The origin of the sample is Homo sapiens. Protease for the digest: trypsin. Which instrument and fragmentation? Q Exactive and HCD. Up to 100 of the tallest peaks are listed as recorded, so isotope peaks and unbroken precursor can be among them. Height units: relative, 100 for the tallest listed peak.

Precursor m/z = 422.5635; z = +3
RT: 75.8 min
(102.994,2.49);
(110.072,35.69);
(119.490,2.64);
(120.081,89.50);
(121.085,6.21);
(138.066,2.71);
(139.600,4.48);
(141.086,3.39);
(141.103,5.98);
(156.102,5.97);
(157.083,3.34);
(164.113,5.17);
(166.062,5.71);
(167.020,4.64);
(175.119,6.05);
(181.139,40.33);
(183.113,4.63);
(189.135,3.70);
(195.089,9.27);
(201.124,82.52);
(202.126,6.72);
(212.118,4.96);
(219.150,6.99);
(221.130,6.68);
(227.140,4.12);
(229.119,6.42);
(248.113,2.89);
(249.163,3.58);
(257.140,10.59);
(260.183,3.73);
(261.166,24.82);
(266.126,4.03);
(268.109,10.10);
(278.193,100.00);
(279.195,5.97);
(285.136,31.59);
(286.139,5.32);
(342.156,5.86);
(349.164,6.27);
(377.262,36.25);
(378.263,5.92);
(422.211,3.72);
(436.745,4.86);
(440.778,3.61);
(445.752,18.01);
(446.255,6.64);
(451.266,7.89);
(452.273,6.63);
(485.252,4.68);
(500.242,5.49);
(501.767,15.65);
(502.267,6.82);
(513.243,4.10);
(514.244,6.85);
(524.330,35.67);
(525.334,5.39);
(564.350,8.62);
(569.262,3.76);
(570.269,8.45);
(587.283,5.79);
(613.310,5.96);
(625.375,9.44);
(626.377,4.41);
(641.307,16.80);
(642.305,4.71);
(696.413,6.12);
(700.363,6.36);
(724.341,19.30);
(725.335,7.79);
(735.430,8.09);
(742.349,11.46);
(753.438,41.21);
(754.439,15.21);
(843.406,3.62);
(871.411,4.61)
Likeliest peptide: DLFHGATFVPR(+6.02) 99%
Modified residues: a heavy SILAC label on R11
Molecular formula: C53[13C]6H86N16O15
Intensity explained: 80%
Backbone bonds with an ion: 9 of 10
Protein: Large ribosomal subunit protein mL38 (MRPL38, Q96DV4)
Location: 160-170
Organism: Homo sapiens
Observed mass: 1264.669 Da
Order not fixed by the main ion series: D1-L2
What each peak is: {"110.07": "Imm-H", "120.08": "Imm-F", "121.09": "Imm-F isotope", "139.60": "y2 2+", "164.11": "y1-NH3", "181.14": "y1", "189.14": "y3 2+", "195.09": "int(HG)", "201.12": "a2", "202.13": "a2 isotope", "229.12": "b2", "257.14": "int(FH-CO)", "260.18": "y2-H2O", "261.17": "y2-NH3", "266.13": "int(HGA)", "278.19": "y2", "279.20": "y2 isotope", "285.14": "int(FH)", "286.14": "int(FH) isotope", "342.16": "int(FHG)", "377.26": "y3", "378.26": "y3 isotope", "436.75": "y8-H2O 2+", "445.75": "y8 2+", "446.26": "y8 2+ isotope", "485.25": "a4", "513.24": "b4", "524.33": "y4", "525.33": "y4 isotope", "570.27": "b5", "613.31": "a6", "625.38": "y5", "626.38": "y5 isotope", "641.31": "b6", "642.31": "b6 isotope", "696.41": "y6", "724.34": "b7-H2O", "735.43": "y7-H2O", "742.35": "b7", "753.44": "y7", "754.44": "y7 isotope", "871.41": "b8-H2O"}